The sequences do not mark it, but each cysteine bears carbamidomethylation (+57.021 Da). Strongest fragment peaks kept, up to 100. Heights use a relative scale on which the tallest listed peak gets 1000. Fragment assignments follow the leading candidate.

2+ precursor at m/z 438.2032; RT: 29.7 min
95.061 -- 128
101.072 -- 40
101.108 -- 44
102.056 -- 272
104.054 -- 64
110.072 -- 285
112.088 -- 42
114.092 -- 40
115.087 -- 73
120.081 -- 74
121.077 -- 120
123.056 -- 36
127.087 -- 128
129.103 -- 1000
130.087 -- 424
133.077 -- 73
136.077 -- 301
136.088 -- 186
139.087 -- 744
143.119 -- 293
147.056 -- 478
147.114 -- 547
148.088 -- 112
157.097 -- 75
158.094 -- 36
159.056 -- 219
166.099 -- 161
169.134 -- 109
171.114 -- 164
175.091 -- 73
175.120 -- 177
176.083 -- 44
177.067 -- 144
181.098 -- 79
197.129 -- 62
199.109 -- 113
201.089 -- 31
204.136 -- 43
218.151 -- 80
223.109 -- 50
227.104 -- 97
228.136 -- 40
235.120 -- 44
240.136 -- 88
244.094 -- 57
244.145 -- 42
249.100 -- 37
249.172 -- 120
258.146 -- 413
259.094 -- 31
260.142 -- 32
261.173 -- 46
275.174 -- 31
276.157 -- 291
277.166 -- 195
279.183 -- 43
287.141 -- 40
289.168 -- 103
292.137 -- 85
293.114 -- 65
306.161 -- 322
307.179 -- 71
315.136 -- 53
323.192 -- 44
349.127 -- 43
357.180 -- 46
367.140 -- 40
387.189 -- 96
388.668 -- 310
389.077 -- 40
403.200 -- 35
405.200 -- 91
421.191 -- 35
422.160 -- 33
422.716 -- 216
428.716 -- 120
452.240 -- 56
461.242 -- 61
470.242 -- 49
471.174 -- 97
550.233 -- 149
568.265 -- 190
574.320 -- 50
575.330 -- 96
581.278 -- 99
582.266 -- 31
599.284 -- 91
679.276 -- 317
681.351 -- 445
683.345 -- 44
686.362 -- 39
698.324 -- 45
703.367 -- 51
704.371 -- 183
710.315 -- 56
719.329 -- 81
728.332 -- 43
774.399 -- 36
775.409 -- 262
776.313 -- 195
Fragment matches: y1+ 175.12; y2+ 306.16; y3+ 421.19; y4+ 550.23; y5+ 679.28; y6++ 388.67; b2+ 197.13; y1-NH3+ 158.09; a2+ 169.13; Imm-E 102.06; Imm-M 104.05; Imm-R-NH3 112.09
Rank 1: VPEEDMR (90%)
PTMs: none | Chemical formula: C35H58N10O14S | Mass error: +7.3 ppm | Explained intensity: 14% | Organism: Bombyx mori | Measured neutral mass: 874.392 Da | Residues whose order the peaks leave open: none
Probable co-eluting peptide: VAELNEAK, charge 2, m/z 437.24; its peaks: y1+ 147.11; b2+ 171.11; y2+ 218.15; y4+ 461.24; y5+ 574.32; y6+ 703.37; y7+ 774.40

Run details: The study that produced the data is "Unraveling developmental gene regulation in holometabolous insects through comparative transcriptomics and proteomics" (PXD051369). The sample comes from Bombyx mori. Recorded for this sample: material: whole animal; time: egg, freshly laid (white); stage: egg. Proteolysis: trypsin. Fragmentation was carried out by HCD, with Orbitrap Exploris 480 as the instrument.